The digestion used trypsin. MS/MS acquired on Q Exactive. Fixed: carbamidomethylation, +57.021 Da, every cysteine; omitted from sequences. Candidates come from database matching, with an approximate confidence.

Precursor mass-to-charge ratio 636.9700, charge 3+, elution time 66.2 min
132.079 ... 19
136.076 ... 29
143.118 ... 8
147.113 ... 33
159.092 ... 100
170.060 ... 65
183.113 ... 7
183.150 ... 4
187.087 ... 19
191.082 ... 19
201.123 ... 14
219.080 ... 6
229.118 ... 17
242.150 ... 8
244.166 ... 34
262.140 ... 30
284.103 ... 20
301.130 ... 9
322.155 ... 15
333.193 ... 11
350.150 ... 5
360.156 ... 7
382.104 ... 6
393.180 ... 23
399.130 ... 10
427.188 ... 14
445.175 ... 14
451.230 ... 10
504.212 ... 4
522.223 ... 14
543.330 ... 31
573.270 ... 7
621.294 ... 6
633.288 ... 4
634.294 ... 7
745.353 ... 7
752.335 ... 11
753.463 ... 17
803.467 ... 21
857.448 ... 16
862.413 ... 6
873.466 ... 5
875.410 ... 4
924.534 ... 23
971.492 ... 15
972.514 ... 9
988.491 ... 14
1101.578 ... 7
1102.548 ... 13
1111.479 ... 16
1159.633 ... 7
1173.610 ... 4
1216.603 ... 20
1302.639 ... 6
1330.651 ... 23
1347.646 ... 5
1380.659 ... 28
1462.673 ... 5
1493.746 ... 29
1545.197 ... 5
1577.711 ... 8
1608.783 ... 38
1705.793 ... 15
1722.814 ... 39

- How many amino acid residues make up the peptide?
  Residues: 15.

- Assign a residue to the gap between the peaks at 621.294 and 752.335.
  Gap: 131.041 | Match: methionine (M) | Residue mass: 131.040

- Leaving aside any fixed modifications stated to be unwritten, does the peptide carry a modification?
  No modification to report.

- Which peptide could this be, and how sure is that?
  WNDLIRPFDMVEMDK (99%)

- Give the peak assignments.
  147.113	y1
159.092	Imm-W
201.123	DL-CO internal
229.118	DL internal
262.140	y2
284.103	b2-NH3
301.130	b2
360.156	PFD internal
393.180	y3
399.130	b3-NH3
504.212	y4-H2O
522.223	y4
621.294	y5
634.294	y10++
752.335	y6
1111.479	y9
1380.659	y11
1493.746	y12
1608.783	y13
1705.793	y14-NH3
1722.814	y14

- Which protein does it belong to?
  HD domain-containing protein (FUT82_11320, A0A0B7GQB0, Treponema phagedenis), residues 19 to 33.